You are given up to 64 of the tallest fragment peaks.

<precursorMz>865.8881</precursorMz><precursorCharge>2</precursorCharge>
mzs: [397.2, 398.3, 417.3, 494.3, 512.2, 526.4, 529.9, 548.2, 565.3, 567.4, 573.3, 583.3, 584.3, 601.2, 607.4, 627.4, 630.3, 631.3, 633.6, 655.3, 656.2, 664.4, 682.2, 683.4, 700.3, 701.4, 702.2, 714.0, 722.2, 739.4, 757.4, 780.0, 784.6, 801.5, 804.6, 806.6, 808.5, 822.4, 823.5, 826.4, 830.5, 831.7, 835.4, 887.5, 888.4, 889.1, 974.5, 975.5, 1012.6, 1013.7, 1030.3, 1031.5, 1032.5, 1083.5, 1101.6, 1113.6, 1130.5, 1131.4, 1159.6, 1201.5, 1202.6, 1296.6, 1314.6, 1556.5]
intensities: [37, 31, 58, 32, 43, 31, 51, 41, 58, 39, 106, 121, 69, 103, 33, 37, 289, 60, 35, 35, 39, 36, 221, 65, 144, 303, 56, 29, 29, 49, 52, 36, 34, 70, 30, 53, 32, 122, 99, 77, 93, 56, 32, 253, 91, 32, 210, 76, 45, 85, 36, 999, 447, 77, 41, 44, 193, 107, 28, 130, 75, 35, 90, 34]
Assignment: DGGGGGEAVGSGEAGGVQGGR 99%
Modified residues: none
Calculated monoisotopic mass: 1729.7616 Da
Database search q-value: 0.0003
Order not shown by the fragments: G3-E7, G16-V17, Q18-R21
Ion assignments: y12 at 1031.5, y12 13C at 1032.5, y8 at 701.4, y7 at 630.3, y10 at 887.5, b9-H2O at 682.2, y11 at 974.5, y13 at 1130.5, b9 at 700.3, y14 at 1201.5, b8-H2O at 583.3, y13 13C at 1131.4, y6 at 573.3, b8 at 601.2, y9 at 830.5, y10 13C at 888.4, b17 at 1314.6, b11-H2O at 826.4, b14-H2O at 1083.5, y11 13C at 975.5, y14 13C at 1202.6, y7 13C at 631.3, y4 at 417.3, y8 13C at 702.2, y9 13C at 831.7, b10 at 757.4, b10-H2O at 739.4, y13-NH3 at 1113.6, b7-H2O at 512.2, b14 at 1101.6, y19^2+ at 780.0, b13 at 1030.3, b17-H2O at 1296.6, y20^2+ at 808.5

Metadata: Species in the dataset: Triticum aestivum and [Pennisetum] glaucum subsp. monodii. Conditions of this sample: extract: total protein, SDS-PAGE pre-fractionated, in-gel tryptic digest. Protease for the digest: trypsin. Spectra were recorded on LTQ Orbitrap Elite using CID fragmentation. Fragment tolerance: 0.5 m/z.